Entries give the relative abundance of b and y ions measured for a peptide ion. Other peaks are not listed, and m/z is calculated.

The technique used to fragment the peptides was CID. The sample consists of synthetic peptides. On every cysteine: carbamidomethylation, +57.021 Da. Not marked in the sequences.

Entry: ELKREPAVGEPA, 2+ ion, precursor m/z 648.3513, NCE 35
187.1077,19 "y(2)" / 373.1718,2 "y(4)" / 377.2163,9 "b(6)++" / 462.2691,11 "b(8)++" / 472.2402,6 "y(5)" /
490.7798,55 "b(9)++" / 527.3300,13 "b(4)" / 543.2773,2 "y(6)" / 555.3011,83 "b(10)++" / 583.8300,15 "y(11)++" /
603.8275,30 "b(11)++" / 656.3726,11 "b(5)" / 824.4625,13 "b(7)" / 923.5309,38 "b(8)" / 925.4738,9 "y(9)" /
980.5524,11 "b(9)" / 1053.5687,4 "y(10)" / 1109.5950,100 "b(10)"

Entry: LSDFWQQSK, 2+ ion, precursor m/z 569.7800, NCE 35
201.1234,16 "b(2)" / 234.1448,11 "y(2)" / 316.1503,19 "b(3)" / 362.2034,22 "y(3)" / 412.2085,3 "y(6)++" /
463.2187,18 "b(4)" / 469.7220,11 "y(7)++" / 490.2620,49 "y(4)" / 513.2380,14 "y(8)++" / 649.2980,23 "b(5)" /
676.3413,91 "y(5)" / 777.3566,15 "b(6)" / 823.4097,43 "y(6)" / 905.4152,14 "b(7)" / 938.4366,100 "y(7)" /
992.4472,8 "b(8)" / 1025.4686,30 "y(8)"

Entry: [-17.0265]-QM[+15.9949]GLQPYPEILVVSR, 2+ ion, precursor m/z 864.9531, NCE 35
259.0747,1 "b(2)" / 262.1510,2 "y(2)" / 316.0962,15 "b(3)" / 361.2194,4 "y(3)" / 429.1802,16 "b(4)" /
460.2878,3 "y(4)" / 538.3110,1 "y(9)++" / 557.2388,29 "b(5)" / 573.3719,6 "y(5)" / 650.8666,12 "y(11)++" /
654.2916,1 "b(6)" / 686.4559,2 "y(6)" / 735.9194,2 "y(13)++" / 815.4985,1 "y(7)" / 817.3549,10 "b(7)" /
912.5513,29 "y(8)" / 914.4077,1 "b(8)" / 1075.6146,2 "y(9)" / 1156.5343,3 "b(10)" / 1172.6674,100 "y(10)" /
1269.6184,3 "b(11)" / 1300.7260,4 "y(11)" / 1368.6868,4 "b(12)" / 1467.7552,3 "b(13)"

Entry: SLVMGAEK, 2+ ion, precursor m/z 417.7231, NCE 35
201.1234,34 "b(2)" / 202.6106,3 "y(4)++" / 300.1918,15 "b(3)" / 317.6651,4 "y(6)++" / 404.2140,8 "y(4)" /
431.2323,2 "b(4)" / 535.2545,29 "y(5)" / 634.3229,100 "y(6)" / 688.3334,1 "b(7)"

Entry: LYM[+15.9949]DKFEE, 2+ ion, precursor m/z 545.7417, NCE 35
277.1030,28 "y(2)" / 407.6938,6 "b(6)++" / 424.1714,14 "y(3)" / 472.2151,21 "b(7)++" / 489.1997,27 "y(7)++" /
539.2170,3 "b(4)" / 552.2664,2 "y(4)" / 667.3120,34 "b(5)" / 814.3287,100 "y(6)" / 943.4230,39 "b(7)" /
977.3921,8 "y(7)"

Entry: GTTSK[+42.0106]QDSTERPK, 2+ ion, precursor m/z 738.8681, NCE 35
244.1656,14 "y(2)" / 323.1638,1 "b(6)++" / 347.1561,1 "b(4)" / 359.1981,2 "y(6)++" / 380.6772,2 "b(7)++" /
400.2667,27 "y(3)" / 424.1932,1 "b(8)++" / 474.7171,4 "b(9)++" / 480.7409,15 "y(8)++" / 517.2617,5 "b(5)" /
529.3093,16 "y(4)" / 565.7936,21 "y(9)++" / 609.3097,43 "y(10)++" / 617.2889,2 "b(11)++" / 630.3569,19 "y(5)" /
645.3203,5 "b(6)" / 659.8335,66 "y(11)++" / 665.8153,3 "b(12)++" / 710.3574,6 "y(12)++" / 717.3890,100 "y(6)" /
760.3472,16 "b(7)" / 832.4159,63 "y(7)" / 847.3792,2 "b(8)" / 948.4269,2 "b(9)" / 960.4745,60 "y(8)" /
1077.4695,7 "b(10)" / 1130.5801,16 "y(9)" / 1217.6121,12 "y(10)" / 1233.5706,51 "b(11)" / 1318.6598,2 "y(11)"